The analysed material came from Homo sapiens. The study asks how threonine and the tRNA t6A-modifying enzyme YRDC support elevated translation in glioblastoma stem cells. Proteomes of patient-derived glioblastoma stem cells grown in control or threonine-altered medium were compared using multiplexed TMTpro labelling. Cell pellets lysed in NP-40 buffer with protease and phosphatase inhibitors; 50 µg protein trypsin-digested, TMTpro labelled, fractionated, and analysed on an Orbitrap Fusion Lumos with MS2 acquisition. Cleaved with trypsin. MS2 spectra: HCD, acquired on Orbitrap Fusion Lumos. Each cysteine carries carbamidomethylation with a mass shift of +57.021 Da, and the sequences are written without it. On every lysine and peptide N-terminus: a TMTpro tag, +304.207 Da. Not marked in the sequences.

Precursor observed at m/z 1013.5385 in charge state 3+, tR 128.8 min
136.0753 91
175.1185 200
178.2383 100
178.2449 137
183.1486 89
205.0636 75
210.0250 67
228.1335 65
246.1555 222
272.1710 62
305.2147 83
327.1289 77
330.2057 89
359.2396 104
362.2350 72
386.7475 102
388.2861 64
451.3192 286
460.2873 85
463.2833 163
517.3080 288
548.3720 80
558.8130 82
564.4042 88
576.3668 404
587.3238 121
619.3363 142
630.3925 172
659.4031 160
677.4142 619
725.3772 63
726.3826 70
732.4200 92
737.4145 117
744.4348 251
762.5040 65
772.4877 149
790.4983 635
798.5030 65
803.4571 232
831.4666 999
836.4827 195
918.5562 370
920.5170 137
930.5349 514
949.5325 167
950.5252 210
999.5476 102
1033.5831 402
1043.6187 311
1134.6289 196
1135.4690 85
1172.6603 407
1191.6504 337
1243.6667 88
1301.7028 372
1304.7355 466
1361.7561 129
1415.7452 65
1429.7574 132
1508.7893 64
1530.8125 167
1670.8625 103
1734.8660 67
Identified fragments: 175.1185 = y1 | 205.0636 = int GM[Oxidation] | 228.1335 = int NL | 246.1555 = y2 | 305.2147 = cleaved tag | 359.2396 = y3 | 362.2350 = b1 | 460.2873 = y4 | 463.2833 = b2 | 517.3080 = y5 | 548.3720 = a3 | 576.3668 = b3 | 630.3925 = y6 | 659.4031 = b4-H2O | 677.4142 = b4 | 744.4348 = y7 | 762.5040 = a5 | 772.4877 = b5-H2O | 790.4983 = b5 | 831.4666 = y8 | 918.5562 = b6 | 930.5349 = y9 | 1033.5831 = b7 | 1043.6187 = y10 | 1134.6289 = b8 | 1172.6603 = y11 | 1191.6504 = b9 | 1301.7028 = y12 | 1304.7355 = b10 | 1361.7561 = b11 | 1429.7574 = y13 | 1508.7893 = b12 | 1530.8125 = y14 | 1670.8625 = y16-CH4SO | 1734.8660 = y16
Peptide call: GTITIQDTGIGM[Oxidation]TQEELVSNLGTIAR - 99%
Chemical formula: C122[13C]7H221N33[15N]2O46S | Calculated monoisotopic mass: 3037.5926 Da | Precursor error: +0.3 ppm | Explained intensity: 73% | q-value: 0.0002 | From protein: Heat shock protein 75 kDa, mitochondrial (TRAP1, Q12931) | Position in protein: 152-177 | Measured neutral mass: 3037.594 Da | Order taken from the database: none